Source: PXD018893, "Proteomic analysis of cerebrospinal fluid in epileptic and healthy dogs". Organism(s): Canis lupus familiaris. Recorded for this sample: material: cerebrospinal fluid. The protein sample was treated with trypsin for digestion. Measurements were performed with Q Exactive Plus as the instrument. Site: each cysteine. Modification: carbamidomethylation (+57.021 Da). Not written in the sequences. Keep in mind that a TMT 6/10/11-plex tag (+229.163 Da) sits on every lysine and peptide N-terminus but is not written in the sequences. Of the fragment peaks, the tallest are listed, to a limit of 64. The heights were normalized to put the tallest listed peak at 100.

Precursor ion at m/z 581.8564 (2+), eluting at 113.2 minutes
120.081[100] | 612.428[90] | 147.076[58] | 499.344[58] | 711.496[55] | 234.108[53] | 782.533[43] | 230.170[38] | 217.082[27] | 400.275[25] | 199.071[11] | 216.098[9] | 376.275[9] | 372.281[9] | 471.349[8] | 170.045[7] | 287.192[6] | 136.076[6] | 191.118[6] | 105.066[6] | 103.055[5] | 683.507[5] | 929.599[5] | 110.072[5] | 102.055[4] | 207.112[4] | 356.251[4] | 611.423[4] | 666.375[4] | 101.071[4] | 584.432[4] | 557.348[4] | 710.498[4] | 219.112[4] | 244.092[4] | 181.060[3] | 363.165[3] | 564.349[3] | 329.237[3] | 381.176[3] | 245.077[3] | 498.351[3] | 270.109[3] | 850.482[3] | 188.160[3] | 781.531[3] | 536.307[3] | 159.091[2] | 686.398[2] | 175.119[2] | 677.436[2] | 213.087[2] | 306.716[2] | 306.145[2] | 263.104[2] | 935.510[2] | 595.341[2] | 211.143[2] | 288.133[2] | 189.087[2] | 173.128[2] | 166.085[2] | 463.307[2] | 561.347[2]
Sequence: GLVLVAFSQ
Assignment confidence: 0.99
Close rivals: nothing close
Formula: C52[13C]4H92N11[15N]O14 | Precursor error: +1.9 ppm | Share of listed intensity explained: 81% | Bond coverage: 8 of 8 | Protein match: Albumin (ALB, P49822) | Protein positions: 45-53 | Species: Canis lupus | Precursor neutral mass: 1161.698 Da | Peptide ends: one end was not made by the enzyme | Residues the ladder does not order: none
Matched peaks:
| m/z | ion |
|---|---|
| 101.071 | immonium Q |
| 120.081 | immonium F |
| 147.076 | y1 |
| 191.118 | int AF-CO |
| 216.098 | y2-H2O |
| 217.082 | y2-NH3 |
| 219.112 | int AF |
| 230.170 | tag ion |
| 234.108 | y2 |
| 287.192 | b1 |
| 288.133 | int AFS-H2O |
| 306.145 | int AFS |
| 363.165 | y3-H2O |
| 372.281 | a2 |
| 381.176 | y3 |
| 400.275 | b2 |
| 471.349 | a3 |
| 499.344 | b3 |
| 584.432 | a4 |
| 612.428 | b4 |
| 711.496 | b5 |
| 782.533 | b6 |
| 929.599 | b7 |